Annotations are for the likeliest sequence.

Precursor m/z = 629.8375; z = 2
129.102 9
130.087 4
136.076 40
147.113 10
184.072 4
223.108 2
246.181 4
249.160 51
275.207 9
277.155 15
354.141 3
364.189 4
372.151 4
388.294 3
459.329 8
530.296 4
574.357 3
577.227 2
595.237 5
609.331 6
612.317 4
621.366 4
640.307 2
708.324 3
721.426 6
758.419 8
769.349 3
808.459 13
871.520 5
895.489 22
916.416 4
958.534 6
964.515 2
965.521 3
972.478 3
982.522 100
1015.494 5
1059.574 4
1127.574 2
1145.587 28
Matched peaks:
mz,ion
129.102,y1-18
130.087,y1-17
136.076,immonium Y
147.113,y1
249.160,a2
275.207,y2
277.155,b2
364.189,b3
388.294,y3
459.329,y4
574.357,y5
721.426,y6
808.459,y7
895.489,y8
964.515,y9-18
982.522,y9
1127.574,y10-18
1145.587,y10
Match: LYSSSFDALKK (confidence 99%)
Monoisotopic mass: 1257.6605 Da; Precursor mass error: -0.0 ppm; Explained intensity: 79%; Bonds covered: 10 of 10; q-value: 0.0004; Cleavage: one end was not made by the enzyme

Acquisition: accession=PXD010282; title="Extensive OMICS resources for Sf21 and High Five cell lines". The study covers Spodoptera frugiperda and Trichoplusia ni. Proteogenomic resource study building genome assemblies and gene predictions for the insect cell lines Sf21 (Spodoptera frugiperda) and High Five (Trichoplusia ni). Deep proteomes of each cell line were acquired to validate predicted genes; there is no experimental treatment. Experimental condition: strain: High Five; material: cells; extract: tryptic peptides, high pH reversed-phase prefractionated; method: MaxQuant Andromeda peak list, HCD FTMS. Proteolysis was carried out with trypsin. The software merged each recognised isotope cluster into one peak at charge 1.